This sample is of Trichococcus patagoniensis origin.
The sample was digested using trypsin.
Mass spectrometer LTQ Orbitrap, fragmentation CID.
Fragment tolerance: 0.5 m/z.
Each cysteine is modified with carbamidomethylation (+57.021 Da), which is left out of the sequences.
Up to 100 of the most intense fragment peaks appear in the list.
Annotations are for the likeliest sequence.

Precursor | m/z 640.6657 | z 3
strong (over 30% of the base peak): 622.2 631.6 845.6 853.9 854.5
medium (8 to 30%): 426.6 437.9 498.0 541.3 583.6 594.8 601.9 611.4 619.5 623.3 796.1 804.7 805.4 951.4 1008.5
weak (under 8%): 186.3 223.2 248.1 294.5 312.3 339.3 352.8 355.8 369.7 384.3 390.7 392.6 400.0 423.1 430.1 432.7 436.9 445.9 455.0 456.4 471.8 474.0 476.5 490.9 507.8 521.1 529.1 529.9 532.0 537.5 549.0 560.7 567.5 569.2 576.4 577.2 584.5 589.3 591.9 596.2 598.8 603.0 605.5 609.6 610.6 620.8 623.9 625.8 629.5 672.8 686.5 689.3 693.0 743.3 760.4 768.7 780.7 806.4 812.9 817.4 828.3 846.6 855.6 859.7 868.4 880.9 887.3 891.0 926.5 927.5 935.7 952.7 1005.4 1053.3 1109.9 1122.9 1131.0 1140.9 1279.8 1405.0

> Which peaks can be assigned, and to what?
* 384.3 = b4
* 498.0 = y8^2
* 611.4 = b6
* 804.7 = y14^2
* 853.9 = y15^2
* 926.5 = b9
* 1008.5 = b10-NH3

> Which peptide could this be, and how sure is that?
1. NVVAARAEDVDNEVYKK, probability 99%

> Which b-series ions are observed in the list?
b4, b6 and b9.